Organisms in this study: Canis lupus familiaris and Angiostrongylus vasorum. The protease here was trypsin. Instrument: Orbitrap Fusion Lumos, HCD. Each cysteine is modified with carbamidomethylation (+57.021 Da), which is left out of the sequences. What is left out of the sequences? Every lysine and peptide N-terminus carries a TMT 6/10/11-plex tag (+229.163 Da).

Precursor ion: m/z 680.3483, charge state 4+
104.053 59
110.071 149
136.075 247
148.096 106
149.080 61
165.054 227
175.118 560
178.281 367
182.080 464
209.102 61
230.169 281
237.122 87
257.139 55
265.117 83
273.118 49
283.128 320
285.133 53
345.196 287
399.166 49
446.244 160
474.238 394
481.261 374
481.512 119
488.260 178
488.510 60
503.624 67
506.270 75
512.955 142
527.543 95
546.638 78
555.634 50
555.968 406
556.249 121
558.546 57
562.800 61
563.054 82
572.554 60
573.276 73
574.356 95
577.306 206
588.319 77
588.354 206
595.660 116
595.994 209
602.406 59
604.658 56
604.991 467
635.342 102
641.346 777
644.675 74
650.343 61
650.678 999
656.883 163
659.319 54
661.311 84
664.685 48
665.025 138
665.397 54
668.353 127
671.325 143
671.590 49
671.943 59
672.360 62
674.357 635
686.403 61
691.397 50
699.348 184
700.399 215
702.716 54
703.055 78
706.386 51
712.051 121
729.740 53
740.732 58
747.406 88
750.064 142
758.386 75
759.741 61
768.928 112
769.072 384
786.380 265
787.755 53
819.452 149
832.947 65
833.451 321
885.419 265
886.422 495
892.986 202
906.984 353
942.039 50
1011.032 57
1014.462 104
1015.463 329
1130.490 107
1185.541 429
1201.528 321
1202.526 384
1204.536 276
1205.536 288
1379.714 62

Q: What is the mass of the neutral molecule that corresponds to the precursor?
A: First m/z − 1.00728, then × 4: 2717.364 Da.

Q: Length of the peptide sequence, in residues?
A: Length: 20 residues.

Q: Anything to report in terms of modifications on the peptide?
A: No, none to report.

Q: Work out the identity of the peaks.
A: 182.080 y1 +Y, 283.128 y2 +T, 747.406 b5, 588.354 b7²⁺ +AK, 656.883 b8²⁺ +H, 700.399 b9²⁺ +S, 768.928 b10²⁺ +H, 512.955 b10³⁺, 833.451 b11²⁺ +E, 555.968 b11³⁺, 906.984 b12²⁺ +F, 604.991 b12³⁺, 650.678 b13³⁺ +H, 1011.032 b14²⁺ +A, 674.357 b14³⁺, 712.051 b15³⁺ +I, 750.064 b16³⁺ +N, 769.072 b17³⁺ +G, 265.117 y2-H2O, 691.397 b9-H2O²⁺, 104.053 M immonium, 110.071 H immonium, 136.075 Y immonium, 230.169 intact tag

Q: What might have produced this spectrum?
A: LTSSEAKHSHEFHAINGMTY
Assignment confidence: very strong, 99%
Lower-ranked matches: none close

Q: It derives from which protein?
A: Coagulation factor V (F5, A0A8C0PAQ0, Canis lupus), residues 1927 to 1946; number of other genes with the same peptide: 1.